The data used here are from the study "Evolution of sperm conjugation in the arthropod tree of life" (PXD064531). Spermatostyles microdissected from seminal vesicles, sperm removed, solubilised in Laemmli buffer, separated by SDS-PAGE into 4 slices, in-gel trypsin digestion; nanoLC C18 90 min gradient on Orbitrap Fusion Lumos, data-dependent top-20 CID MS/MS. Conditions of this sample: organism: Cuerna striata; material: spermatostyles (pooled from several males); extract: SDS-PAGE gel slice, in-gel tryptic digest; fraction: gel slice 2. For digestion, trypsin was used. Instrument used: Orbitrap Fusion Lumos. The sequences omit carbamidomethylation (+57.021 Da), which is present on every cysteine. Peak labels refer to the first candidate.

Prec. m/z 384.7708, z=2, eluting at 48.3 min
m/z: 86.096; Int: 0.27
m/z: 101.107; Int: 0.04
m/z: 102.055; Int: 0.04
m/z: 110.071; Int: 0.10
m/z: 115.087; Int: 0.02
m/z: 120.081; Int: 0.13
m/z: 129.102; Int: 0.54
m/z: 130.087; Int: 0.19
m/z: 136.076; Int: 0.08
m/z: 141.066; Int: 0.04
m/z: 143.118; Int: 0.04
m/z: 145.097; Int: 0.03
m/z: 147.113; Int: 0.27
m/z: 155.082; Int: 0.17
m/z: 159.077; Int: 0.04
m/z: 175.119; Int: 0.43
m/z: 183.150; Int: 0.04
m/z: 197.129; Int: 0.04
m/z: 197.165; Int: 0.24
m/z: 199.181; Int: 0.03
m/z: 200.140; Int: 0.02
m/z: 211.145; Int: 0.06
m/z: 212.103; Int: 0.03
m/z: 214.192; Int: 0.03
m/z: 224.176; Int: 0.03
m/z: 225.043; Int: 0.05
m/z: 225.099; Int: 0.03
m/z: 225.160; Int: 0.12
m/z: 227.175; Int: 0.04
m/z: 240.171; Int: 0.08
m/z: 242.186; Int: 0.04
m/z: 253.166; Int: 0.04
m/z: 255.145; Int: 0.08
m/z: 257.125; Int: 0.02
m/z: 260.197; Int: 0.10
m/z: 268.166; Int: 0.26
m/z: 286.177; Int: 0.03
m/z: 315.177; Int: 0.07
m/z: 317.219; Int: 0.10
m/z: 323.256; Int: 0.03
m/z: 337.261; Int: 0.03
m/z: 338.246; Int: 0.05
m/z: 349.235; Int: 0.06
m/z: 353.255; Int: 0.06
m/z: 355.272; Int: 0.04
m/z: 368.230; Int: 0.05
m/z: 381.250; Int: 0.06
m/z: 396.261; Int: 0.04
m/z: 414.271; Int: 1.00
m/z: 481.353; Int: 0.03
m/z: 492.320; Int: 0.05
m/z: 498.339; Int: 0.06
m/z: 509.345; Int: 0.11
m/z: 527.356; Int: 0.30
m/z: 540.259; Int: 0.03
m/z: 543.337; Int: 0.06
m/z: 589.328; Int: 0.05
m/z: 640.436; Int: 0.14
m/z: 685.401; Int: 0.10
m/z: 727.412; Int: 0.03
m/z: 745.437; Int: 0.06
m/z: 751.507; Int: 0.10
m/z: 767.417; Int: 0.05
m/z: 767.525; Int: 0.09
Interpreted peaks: 147.113 y1 +K; 260.197 y2 +L; 414.271 y4 +GP; 527.356 y5 +I; 242.186 b2 +IK; 355.272 b3 +I; 509.345 b5 +GP; 129.102 y1-H2O; 130.087 y1-NH3; 396.261 y4-H2O; 224.176 b2-H2O; 225.160 b2-NH3; 337.261 b3-H2O; 338.246 b3-NH3; 492.320 b5-NH3; 214.192 a2; 481.353 a5; 268.166 int IGP; 381.250 int IGPL; 86.096 Imm-L/I; 101.107 Imm-K
Suggested sequence: IKIGPLK
Est. probability: 65%